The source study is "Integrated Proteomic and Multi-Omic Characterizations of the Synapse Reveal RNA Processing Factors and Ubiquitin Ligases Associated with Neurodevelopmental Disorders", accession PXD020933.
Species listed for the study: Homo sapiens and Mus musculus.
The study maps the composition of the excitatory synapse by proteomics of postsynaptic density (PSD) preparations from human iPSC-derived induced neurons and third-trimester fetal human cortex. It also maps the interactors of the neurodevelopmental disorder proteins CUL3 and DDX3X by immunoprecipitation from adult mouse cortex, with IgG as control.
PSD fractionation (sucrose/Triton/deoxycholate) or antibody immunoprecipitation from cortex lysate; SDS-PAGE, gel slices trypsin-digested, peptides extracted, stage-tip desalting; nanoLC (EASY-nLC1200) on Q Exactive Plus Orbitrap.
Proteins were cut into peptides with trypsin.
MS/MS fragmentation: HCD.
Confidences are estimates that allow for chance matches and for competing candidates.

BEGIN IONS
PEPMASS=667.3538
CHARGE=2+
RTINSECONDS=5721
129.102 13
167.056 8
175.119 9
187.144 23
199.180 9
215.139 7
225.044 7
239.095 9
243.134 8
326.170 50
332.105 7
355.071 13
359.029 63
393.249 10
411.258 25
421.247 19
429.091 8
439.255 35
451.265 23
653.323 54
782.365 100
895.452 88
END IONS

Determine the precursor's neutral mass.
It is 1332.693 Da, since (m/z − 1.00728) × 2 gives that value.

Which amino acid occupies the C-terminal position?
The residue is arginine (R).

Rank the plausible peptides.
{"[Gln->pyro-Glu]-QLTLLESDLYR": "99%"}

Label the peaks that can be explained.
782.37 [y6] | 895.45 [y7] | 653.32 [y5] | 326.17 [b3] | 439.26 [b4] | 411.26 [a4] | 187.14 [int(LT-CO)] | 451.27 [y3] | 421.25 [b4-H2O] | 175.12 [y1] | 243.13 [int(LE)] | 215.14 [int(LT)]

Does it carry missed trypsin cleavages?
No missed cleavages.

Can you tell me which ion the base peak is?
m/z: 782.365 | Ion: y6 | Description: the last 6 residues (ESDLYR), charge 1+